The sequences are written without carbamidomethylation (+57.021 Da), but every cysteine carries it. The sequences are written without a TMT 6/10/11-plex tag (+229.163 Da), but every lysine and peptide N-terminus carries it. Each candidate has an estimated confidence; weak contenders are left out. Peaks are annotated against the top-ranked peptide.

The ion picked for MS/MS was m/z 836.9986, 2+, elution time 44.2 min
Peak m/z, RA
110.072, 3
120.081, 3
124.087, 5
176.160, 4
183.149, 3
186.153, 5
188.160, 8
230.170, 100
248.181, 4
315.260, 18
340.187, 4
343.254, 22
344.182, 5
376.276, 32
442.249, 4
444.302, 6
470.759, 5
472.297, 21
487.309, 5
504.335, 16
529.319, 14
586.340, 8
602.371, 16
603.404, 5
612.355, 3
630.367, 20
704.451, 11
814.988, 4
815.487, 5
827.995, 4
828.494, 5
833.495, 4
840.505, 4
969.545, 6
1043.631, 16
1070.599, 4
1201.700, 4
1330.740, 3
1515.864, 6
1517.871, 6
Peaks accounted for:
376.276,y1 +K
504.335,y2 +Q
603.404,y3 +V
704.451,y4 +T
833.495,y5 +E
1043.631,y7 +PL
1201.700,y9 +GT
1330.740,y10 +E
343.254,b1 +I
472.297,b2 +E
529.319,b3 +G
630.367,b4 +T
840.505,b6 +PL
969.545,b7 +E
1070.599,b8 +T
487.309,y2-17
815.487,y5-18
612.355,b4-18
315.260,a1
444.302,a2
602.371,a4
827.995,precursor-18^2
340.187,int PLE
344.182,int LET
230.170,intact tag
828.494,precursor-18^2 isotope
Call: IEGTPLETVQK [99%]
Precursor mass error: +0.8 ppm
Share of listed intensity explained: 84%
Backbone bonds with an ion: 9 of 10
Source protein: NADH dehydrogenase [ubiquinone] 1 beta subcomplex subunit 3 (Ndufb3, Q9CQZ6)
Taxon: Mus musculus

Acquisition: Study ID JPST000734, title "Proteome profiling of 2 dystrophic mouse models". Taxon: Mus musculus. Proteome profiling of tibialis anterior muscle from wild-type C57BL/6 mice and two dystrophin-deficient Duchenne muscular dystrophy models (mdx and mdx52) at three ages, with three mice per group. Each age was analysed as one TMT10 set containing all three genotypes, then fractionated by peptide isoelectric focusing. Conditions of this sample: strain: C57BL/6 background; material: tibialis anterior muscle; health: mixed: healthy and Duchenne muscular dystrophy models; multiplexed genotypes: wild type, mdx, mdx52 (3 mice each); fraction: IEF fraction 45. Peptides were produced with trypsin as the protease. Data were collected with HCD fragmentation on Q Exactive.